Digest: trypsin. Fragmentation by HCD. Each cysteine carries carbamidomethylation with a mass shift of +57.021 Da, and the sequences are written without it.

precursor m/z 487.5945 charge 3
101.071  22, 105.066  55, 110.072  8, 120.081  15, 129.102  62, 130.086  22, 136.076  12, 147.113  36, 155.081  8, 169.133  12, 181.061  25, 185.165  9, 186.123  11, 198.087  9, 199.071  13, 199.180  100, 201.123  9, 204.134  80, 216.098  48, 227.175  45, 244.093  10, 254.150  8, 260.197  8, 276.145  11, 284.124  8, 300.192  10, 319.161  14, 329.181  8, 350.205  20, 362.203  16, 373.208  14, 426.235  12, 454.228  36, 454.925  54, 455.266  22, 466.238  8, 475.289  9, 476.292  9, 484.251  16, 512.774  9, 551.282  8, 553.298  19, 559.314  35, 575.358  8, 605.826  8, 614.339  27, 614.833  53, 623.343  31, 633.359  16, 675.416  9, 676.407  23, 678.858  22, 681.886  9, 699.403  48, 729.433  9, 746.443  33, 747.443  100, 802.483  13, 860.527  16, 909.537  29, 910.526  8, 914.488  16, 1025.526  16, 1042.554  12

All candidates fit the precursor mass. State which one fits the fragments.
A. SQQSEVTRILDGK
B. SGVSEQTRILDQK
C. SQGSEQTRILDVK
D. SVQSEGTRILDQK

It's A: SQQSEVTRILDGK. The b and y ions that match come to 7 for A, 1 for B, 3 for C and 1 for D.

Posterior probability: 0.99
Interpreted peaks: imm. Q (101.071) | y1-H2O (129.102) | y1-NH3 (130.086) | y1 (147.113) | y2-H2O (186.123) | b2-H2O (198.087) | b2-NH3 (199.071) | y2 (204.134) | b2 (216.098) | y3 (319.161) | y10++ (559.314) | y11-H2O++ (614.339) | y11-NH3++ (614.833) | y11++ (623.343) | y12-NH3++ (678.858) | y7 (802.483)